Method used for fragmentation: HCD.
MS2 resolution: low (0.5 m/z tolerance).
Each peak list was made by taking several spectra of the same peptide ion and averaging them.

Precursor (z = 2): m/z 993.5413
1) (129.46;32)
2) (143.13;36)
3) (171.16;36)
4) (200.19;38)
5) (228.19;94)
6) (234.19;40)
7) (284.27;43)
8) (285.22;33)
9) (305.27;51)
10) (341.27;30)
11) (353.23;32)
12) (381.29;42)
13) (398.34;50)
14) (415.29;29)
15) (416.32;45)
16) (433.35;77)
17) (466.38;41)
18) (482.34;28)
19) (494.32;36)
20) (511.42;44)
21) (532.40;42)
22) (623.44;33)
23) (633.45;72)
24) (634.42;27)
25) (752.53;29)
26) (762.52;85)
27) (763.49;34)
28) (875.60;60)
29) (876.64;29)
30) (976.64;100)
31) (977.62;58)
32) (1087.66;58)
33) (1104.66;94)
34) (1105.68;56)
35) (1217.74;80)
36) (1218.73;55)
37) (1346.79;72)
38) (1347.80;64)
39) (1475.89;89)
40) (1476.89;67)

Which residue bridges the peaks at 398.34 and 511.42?
Taking the difference yields 113.08, in agreement with leucine or isoleucine (L/I), residue mass 113.08.

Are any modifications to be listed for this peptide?
Nope.

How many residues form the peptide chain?
Length: 18 residues.

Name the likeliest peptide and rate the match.
GLLNLEELQTLETVQASK (secure)

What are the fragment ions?
a2+ at 143.13 | b2+ at 171.16 | y2+ at 234.19 | b3+ at 284.27 | y3+ at 305.27 | b4-NH3+ at 381.29 | b4+ at 398.34 | y4-H2O+ at 415.29 | y4+ at 433.35 | b5-NH3+ at 494.32 | b5+ at 511.42 | y5+ at 532.40 | b6-NH3+ at 623.44 | y6+ at 633.45 | y6+ isotope at 634.42 | b7-NH3+ at 752.53 | y7+ at 762.52 | y7+ isotope at 763.49 | y8+ at 875.60 | y8+ isotope at 876.64 | y9+ at 976.64 | y9+ isotope at 977.62 | y10+ at 1104.66 | y10+ isotope at 1105.68 | y11+ at 1217.74 | y11+ isotope at 1218.73 | y12+ at 1346.79 | y12+ isotope at 1347.80 | y13+ at 1475.89 | y13+ isotope at 1476.89

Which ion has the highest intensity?
What appears at m/z 976.64 is y9+, namely the last 9 residues (TLETVQASK), charge 1+.

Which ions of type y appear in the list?
y2, y3, y4, y5, y6, y7, y8, y9, y10, y11, y12 and y13.

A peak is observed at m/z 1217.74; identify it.
m/z 1217.74 is labelled y11+, which refers to the last 11 residues (LQTLETVQASK), charge 1+.